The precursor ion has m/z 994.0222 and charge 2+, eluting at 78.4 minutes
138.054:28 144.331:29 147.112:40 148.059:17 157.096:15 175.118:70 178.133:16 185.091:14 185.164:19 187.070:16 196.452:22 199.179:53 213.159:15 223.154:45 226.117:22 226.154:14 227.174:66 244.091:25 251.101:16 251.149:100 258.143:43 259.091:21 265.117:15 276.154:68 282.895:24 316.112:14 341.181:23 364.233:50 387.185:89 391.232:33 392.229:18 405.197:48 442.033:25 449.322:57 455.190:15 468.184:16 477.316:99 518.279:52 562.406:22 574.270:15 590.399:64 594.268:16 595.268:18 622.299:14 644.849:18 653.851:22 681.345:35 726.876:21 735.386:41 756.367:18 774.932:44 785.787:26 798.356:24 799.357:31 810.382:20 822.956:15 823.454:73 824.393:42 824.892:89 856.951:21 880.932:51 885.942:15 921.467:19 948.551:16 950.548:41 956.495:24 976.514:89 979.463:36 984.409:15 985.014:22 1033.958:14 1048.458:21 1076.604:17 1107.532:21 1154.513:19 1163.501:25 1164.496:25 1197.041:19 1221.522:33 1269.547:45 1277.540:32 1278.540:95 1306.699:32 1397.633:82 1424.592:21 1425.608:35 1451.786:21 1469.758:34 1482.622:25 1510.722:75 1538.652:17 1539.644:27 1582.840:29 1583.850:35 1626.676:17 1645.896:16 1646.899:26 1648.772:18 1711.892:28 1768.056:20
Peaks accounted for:
147.112: y1 +K
276.154: y2 +E
405.197: y3 +E
518.279: y4 +I
681.345: y5 +Y
810.382: y6 +E
1154.513: y9 +DQT
1269.547: y10 +D
1397.633: y11 +K
1510.722: y12 +L
824.393: y13++ +H
880.932: y14++ +L
227.174: b2 +II
477.316: b4 +LH
590.399: b5 +L
948.551: b8 +KDD
1076.604: b9 +Q
1306.699: b11 +TE
653.851: b11++
1469.758: b12 +Y
735.386: b12++
1582.840: b13 +I
1711.892: b14 +E
258.143: y2-H2O
387.185: y3-H2O
644.849: b11-H2O++
726.876: b12-NH3++
199.179: a2
449.322: a4
562.406: a5
985.014: parent-H2O++
364.233: int ILH
1583.850: b13 iso1
Best match: IILHLKDDQTEYIEEK
Chance of being right: 99%
Modified residues: none | Formula: C89H143N21O30 | Error: -0.6 ppm | Matched intensity: 44% | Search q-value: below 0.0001 | Measured neutral mass: 1986.030 Da | Stretches of unproven order: none

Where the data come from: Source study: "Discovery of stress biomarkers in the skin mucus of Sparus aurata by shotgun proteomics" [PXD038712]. The biological source of the sample is Sparus aurata. Conditions of this sample: material: skin mucus; treatment: hypoxia. Digestion enzyme: trypsin. Instrument for these spectra: Q Exactive.